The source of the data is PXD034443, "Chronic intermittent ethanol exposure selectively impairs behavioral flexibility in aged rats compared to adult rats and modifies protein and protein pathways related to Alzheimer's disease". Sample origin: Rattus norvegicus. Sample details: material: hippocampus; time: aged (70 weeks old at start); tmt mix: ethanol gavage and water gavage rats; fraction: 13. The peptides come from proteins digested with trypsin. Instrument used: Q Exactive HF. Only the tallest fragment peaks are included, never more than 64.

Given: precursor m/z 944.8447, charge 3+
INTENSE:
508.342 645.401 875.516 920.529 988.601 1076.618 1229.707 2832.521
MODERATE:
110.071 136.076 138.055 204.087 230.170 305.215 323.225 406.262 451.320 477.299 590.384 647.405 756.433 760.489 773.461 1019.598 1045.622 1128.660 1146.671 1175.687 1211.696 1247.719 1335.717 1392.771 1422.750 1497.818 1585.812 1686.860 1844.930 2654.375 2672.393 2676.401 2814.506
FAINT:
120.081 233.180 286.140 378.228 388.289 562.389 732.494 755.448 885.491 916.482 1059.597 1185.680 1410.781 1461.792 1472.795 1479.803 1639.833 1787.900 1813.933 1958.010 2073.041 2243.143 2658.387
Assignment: (tmtpro)-TAIGIDLGTTYSC(cam)VGVFQHGK(tmtpro)
Assignment confidence: confident, 99%
Close rivals: n/a
PTMs: a TMTpro tag on the N-terminus, carbamidomethylation on C13 and a TMTpro tag on K21 | Calculated monoisotopic mass: 2831.5137 Da | Precursor error: -0.5 ppm | Explained intensity: 83% | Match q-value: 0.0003 | Protein: Heat shock 70 kDa protein 1B (Hspa1b, P0DMW1) | Order not shown by the fragments: none
Identified fragments: {"immonium H": 110.071, "immonium F": 120.081, "immonium Y": 136.076, "internal GID": 286.140, "tag ion": 305.215, "b1": 406.262, "y1": 451.320, "b2": 477.299, "y2": 508.342, "a3": 562.389, "b3": 590.384, "y3": 645.401, "b4": 647.405, "a5": 732.494, "y4-H2O": 755.448, "y4-NH3": 756.433, "b5": 760.489, "y4": 773.461, "b6": 875.516, "y5": 920.529, "b7": 988.601, "y6": 1019.598, "b8": 1045.622, "y7-NH3": 1059.597, "y7": 1076.618, "b9-H2O": 1128.660, "b9": 1146.671, "y8": 1175.687, "b10-H2O": 1229.707, "b10": 1247.719, "y9": 1335.717, "b11-H2O": 1392.771, "b11": 1410.781, "y10": 1422.750, "b12-H2O": 1479.803, "b12": 1497.818, "y11": 1585.812, "b13-H2O": 1639.833, "y12": 1686.860, "y13": 1787.900, "b15": 1813.933, "y14": 1844.930, "y15": 1958.010, "y16": 2073.041, "y18": 2243.143, "precursor": 2832.521}